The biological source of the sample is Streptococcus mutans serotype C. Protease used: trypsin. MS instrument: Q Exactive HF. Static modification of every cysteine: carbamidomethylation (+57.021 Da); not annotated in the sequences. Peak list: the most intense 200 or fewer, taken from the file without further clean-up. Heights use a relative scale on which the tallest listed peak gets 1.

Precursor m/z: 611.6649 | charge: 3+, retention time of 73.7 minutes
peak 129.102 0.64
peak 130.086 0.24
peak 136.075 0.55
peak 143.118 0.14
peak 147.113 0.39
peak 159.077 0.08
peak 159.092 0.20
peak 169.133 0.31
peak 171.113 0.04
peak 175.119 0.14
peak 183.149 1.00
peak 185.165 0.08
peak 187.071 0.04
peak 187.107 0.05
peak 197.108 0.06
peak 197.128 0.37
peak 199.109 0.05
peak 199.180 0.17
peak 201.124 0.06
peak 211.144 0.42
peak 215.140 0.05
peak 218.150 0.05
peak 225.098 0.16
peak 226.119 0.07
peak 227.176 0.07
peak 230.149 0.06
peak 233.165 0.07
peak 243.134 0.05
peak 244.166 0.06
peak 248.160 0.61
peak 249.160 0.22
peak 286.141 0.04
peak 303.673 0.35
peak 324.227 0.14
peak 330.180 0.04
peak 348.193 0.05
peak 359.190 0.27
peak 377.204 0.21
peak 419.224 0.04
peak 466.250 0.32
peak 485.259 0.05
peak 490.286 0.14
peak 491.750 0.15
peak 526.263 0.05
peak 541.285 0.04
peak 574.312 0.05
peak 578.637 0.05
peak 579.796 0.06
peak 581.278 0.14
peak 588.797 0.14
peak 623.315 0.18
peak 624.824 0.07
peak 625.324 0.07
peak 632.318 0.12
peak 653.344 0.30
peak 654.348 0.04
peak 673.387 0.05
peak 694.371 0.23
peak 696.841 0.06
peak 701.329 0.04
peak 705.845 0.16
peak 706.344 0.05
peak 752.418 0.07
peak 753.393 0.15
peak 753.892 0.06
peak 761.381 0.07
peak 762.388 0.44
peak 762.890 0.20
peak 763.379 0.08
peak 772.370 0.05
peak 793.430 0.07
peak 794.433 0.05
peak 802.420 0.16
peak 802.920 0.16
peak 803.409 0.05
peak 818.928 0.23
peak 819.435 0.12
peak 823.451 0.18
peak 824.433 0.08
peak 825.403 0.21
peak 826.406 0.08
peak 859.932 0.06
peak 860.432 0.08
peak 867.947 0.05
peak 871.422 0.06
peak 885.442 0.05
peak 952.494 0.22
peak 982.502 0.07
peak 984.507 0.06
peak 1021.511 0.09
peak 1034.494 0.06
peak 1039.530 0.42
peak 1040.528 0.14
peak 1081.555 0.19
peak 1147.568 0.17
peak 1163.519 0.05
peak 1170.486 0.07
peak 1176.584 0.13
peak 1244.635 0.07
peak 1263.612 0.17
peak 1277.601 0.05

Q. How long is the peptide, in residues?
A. 16 residues in total.

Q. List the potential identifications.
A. VPILFSHSEAVYIETK
Conf.: confident, 99%
Other possibilities: none

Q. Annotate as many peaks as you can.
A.
y1-H2O	129.102
y1-NH3	130.086
Y immonium	136.075
internal AV-CO	143.118
y1	147.113
a2	169.133
internal AV	171.113
internal PI-CO	183.149
b2	197.128
internal IL-CO	199.180
internal PI	211.144
internal IE-CO	215.140
internal SH	225.098
internal IL	227.176
y2-H2O	230.149
internal IE	243.134
y2	248.160
internal PIL	324.227
internal LFS-H2O	330.180
internal LFS	348.193
y3-H2O	359.190
y3	377.204
y4	490.286
b10 2+	541.285
y15 3+	578.637
y10-H2O 2+	579.796
y10 2+	588.797
y11-H2O 2+	623.315
y11 2+	632.318
y5	653.344
y5 13C	654.348
y12-H2O 2+	696.841
y12 2+	705.845
y12 2+ 13C	706.344
y6	752.418
y13-H2O 2+	753.393
y13-H2O 2+ 13C	753.892
y13 2+	762.388
y13 2+ 13C	762.890
y14 2+	818.928
y14 2+ 13C	819.435
y7	823.451
y8	952.494
y9-H2O	1021.511
y9	1039.530
y9 13C	1040.528
b10	1081.555
y10	1176.584
y11	1263.612